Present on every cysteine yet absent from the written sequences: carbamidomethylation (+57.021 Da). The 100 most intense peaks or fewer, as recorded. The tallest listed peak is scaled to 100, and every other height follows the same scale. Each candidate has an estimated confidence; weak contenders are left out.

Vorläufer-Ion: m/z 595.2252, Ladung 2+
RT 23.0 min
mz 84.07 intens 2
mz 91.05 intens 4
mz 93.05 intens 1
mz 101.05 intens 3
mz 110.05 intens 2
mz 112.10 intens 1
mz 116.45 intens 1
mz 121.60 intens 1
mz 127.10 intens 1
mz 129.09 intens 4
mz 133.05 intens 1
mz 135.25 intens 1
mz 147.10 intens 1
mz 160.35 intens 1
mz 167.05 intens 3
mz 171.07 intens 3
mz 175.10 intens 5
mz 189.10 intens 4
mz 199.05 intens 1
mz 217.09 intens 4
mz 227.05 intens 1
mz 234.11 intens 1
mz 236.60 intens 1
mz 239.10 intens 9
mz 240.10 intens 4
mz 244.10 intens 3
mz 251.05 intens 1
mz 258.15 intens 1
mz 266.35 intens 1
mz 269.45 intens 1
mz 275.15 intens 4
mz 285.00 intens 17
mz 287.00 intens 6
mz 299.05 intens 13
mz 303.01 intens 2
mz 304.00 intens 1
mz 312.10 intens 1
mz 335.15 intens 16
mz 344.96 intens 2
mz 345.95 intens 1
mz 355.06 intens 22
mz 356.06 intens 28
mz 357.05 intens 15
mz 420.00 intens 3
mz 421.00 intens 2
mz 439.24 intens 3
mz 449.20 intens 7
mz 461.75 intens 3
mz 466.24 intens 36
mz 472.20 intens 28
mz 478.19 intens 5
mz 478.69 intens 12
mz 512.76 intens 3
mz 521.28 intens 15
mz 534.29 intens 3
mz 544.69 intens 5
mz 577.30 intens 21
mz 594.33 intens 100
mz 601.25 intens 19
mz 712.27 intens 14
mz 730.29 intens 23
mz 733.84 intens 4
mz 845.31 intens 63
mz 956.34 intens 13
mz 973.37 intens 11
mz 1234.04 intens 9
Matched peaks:
mz,ion
335.15,y(2) +CR
472.20,y(3) +H
601.25,y(4) +E
730.29,y(5) +E
845.31,y(6) +D
973.37,y(7) +Q
712.27,y(5)-H2O
956.34,y(7)-NH3
ID: TDQDEEHCR
Est. probability: 99%
Modifications: only the fixed ones
Chemical formula: C44H68N16O21S
Error: -9.0 ppm
Intensity explained: 32%
Bond coverage: 6 of 8
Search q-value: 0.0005
Precursor neutral mass: 1188.436 Da
Order not fixed by the main ion series: T1-D2, C8-R9

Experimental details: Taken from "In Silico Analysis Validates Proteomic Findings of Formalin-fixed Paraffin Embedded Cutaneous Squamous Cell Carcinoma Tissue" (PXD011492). The sample analysed here came from Homo sapiens. The peptides come from proteins digested with trypsin. The instrument used was LTQ Orbitrap.